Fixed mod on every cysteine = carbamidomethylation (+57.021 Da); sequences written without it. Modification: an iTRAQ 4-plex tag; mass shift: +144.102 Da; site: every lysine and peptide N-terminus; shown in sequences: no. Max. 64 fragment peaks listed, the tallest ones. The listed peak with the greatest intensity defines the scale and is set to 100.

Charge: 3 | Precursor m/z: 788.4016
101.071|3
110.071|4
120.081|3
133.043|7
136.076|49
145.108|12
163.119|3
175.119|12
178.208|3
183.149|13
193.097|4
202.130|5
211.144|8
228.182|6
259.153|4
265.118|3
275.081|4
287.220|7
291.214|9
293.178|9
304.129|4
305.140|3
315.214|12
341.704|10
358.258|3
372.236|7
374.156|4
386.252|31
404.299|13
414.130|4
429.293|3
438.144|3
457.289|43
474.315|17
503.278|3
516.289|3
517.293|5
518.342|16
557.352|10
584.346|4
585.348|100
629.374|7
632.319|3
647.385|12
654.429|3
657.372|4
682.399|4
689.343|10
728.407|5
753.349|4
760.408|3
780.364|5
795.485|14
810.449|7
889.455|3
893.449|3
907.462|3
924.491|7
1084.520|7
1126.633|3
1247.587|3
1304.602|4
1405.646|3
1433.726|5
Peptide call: GIAAQPLYTGYCNYENKI (99%)
PTMs: only the fixed ones | Calculated monoisotopic mass: 2362.1871 Da | Precursor error: -1.7 ppm | Bonds covered: 16 of 17 | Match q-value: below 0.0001 | Protein match: Beta-hexosaminidase subunit beta (Hexb, P20060) | Position in protein: 519-536 | Protein's organism: Mus musculus | Measured neutral mass: 2362.183 Da | Order not shown by the fragments: K17-I18
What each peak is:
y2+ 404.30
y3+ 518.34
y4+ 647.39
y5+ 810.45
y6+ 924.49
y7+ 1084.52
y8+ 1247.59
y9+ 1304.60
y10+ 1405.65
b1+ 202.13
b2+ 315.21
b3+ 386.25
b4+ 457.29
b5+ 585.35
b6+ 682.40
b7+ 795.49
y4-H2O+ 629.37
y6-NH3+ 907.46
a2+ 287.22
a3+ 358.26
a4+ 429.29
a5+ 557.35
internal PL-CO 183.15
internal PL 211.14
internal YT 265.12
internal CN 275.08
internal YCN 438.14
internal ENK 516.29
imm. Q 101.07
imm. C(cam) 133.04
imm. Y 136.08
intact tag 145.11

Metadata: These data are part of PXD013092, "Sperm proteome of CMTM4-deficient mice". Organism of origin: Mus musculus. Sample details: material: sperm; itraq mix: Cmtm4 knockout and wild type. Digestion protease: trypsin. Acquired on Q Exactive.